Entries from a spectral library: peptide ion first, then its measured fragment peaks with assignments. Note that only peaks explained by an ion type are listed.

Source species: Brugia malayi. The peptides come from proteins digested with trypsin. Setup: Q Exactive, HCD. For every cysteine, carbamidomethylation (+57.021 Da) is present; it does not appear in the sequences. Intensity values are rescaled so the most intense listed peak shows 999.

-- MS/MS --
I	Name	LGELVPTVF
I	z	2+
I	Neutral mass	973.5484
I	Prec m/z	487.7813
| ProductMz | intensity | ion |
| ----- | ----- | ----- |
| 102.055 | 66 | imm(E) |
| 120.081 | 999 | imm(F) |
| 166.086 | 692 | y(1) |
| 171.112 | 357 | b(2) |
| 173.128 | 157 | int TV-28 |
| 181.096 | 495 | int PT-18 |
| 187.071 | 53 | int GE |
| 199.107 | 199 | int PT |
| 201.123 | 59 | int TV |
| 243.132 | 64 | int EL |
| 265.154 | 79 | y(2) |
| 280.164 | 220 | int VPT-18 |
| 298.174 | 68 | int VPT |
| 300.154 | 649 | b(3) |
| 399.223 | 158 | int GELV |
| 413.237 | 195 | b(4) |
| 463.252 | 276 | y(4) |
| 484.311 | 47 | a(5) |
| 512.307 | 178 | b(5) |
| 692.394 | 77 | b(7)-18 |
Match confidence: 99%

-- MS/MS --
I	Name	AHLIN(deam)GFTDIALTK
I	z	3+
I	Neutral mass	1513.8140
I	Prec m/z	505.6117
| ProductMz | intensity | ion |
| ----- | ----- | ----- |
| 110.071 | 257 | imm(H) |
| 120.081 | 999 | imm(F) |
| 129.102 | 202 | y(1)-18 |
| 130.086 | 109 | y(1)-17 |
| 147.112 | 135 | y(1) |
| 157.133 | 85 | int IA-28 |
| 181.108 | 104 | a(2) |
| 185.128 | 90 | int IA |
| 189.086 | 32 | int TD-28 |
| 197.128 | 40 | int LT-18 |
| 201.123 | 175 | int IN(deam)-28 |
| 209.102 | 544 | b(2) |
| 215.138 | 38 | int LT |
| 217.081 | 68 | int TD |
| 229.117 | 119 | int IN(deam) |
| 230.149 | 56 | y(2)-18 |
| 248.159 | 181 | y(2) |
| 251.149 | 49 | int HL |
| 300.154 | 84 | int DIA |
| 304.176 | 42 | b(3)-18 |
| 322.186 | 515 | b(3) |
| 330.164 | 41 | int TDI |
| 361.243 | 82 | y(3) |
| 381.224 | 31 | y(7)^2 |
| 401.201 | 28 | int TDIA |
| 432.280 | 183 | y(4) |
| 435.270 | 66 | b(4) |
| 499.606 | 115 | precursor-18^3 |
| 545.364 | 126 | y(5) |
| 579.322 | 29 | a(6) |
| 607.318 | 126 | b(6) |
| 660.390 | 176 | y(6) |
| 754.385 | 89 | b(7) |
| 761.436 | 124 | y(7) |
| 970.461 | 41 | b(9) |
Match confidence: 98%

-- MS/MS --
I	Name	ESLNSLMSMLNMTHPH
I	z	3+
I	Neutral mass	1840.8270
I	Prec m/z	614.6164
| ProductMz | intensity | ion |
| ----- | ----- | ----- |
| 104.053 | 713 | imm(M) |
| 110.071 | 799 | imm(H) |
| 156.076 | 640 | y(1) |
| 173.128 | 362 | int SL-28 |
| 183.113 | 133 | int SL-18 |
| 189.086 | 174 | a(2) |
| 199.071 | 156 | b(2)-18 |
| 201.122 | 151 | int SL |
| 219.079 | 176 | int MS |
| 228.133 | 221 | int LN |
| 235.117 | 929 | y(2)-18 |
| 253.128 | 999 | y(2) |
| 315.165 | 207 | int SLN |
| 350.119 | 139 | int MSM |
| 491.234 | 242 | y(4) |
| 534.240 | 174 | y(9)^2 |
| 599.757 | 191 | y(10)^2 |
| 622.272 | 146 | y(5) |
| 699.818 | 175 | y(12)^2 |
| 736.315 | 516 | y(6) |
| 1067.462 | 151 | y(9) |
Match confidence: 99%

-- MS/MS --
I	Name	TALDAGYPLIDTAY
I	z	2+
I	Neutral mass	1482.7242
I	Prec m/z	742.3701
| ProductMz | intensity | ion |
| ----- | ----- | ----- |
| 136.075 | 999 | imm(Y) |
| 145.096 | 568 | a(2) |
| 155.081 | 202 | b(2)-18 |
| 173.091 | 429 | b(2) |
| 182.080 | 448 | y(1) |
| 244.091 | 131 | int DAG |
| 253.117 | 195 | y(2) |
| 268.164 | 64 | b(3)-18 |
| 270.107 | 240 | int DTA-18 |
| 286.175 | 109 | b(3) |
| 288.117 | 82 | int DTA |
| 292.128 | 63 | int AGY |
| 300.154 | 77 | int ALD |
| 318.144 | 69 | int GYP |
| 324.227 | 176 | int PLI |
| 383.190 | 104 | b(4)-18 |
| 401.200 | 92 | b(4) |
| 439.253 | 373 | int PLID |
| 511.249 | 94 | b(6)-18 |
| 529.258 | 90 | b(6) |
| 674.313 | 145 | b(7)-18 |
| 692.321 | 262 | b(7) |
| 792.409 | 212 | y(7) |
| 902.456 | 135 | b(9) |
Match confidence: 99%